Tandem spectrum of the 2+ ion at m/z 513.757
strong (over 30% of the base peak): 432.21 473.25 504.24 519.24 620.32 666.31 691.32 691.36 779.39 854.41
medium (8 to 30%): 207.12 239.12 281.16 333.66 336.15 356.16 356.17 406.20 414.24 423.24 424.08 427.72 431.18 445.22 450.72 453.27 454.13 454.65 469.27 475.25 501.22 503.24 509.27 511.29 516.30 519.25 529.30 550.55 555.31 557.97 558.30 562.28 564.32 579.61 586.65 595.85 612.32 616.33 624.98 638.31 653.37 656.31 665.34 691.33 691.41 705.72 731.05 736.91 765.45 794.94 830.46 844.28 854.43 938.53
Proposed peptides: {"TAYAFHFLG": "99%"}
PTMs: none | Chemical formula: C51H67N11O12 | Bond coverage: 5 of 8
Ions assigned: 854.41: y7, 691.36: y6, 519.24: int YAFH, 620.32: y5, 691.32: b6, 473.25: y4, 503.24: int AFHF, 336.15: b3, 427.72: y7^2, 356.17: int AFH

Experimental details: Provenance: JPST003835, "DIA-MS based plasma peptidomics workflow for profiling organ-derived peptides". Origin (species): Mus musculus. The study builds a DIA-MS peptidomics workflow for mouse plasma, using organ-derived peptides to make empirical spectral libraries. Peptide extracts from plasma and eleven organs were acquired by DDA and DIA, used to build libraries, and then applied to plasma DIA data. Sample conditions: material: liver; extract: endogenous peptide extract. No digest: the peptides were measured without adding a protease. Instrument of acquisition: timsTOF HT.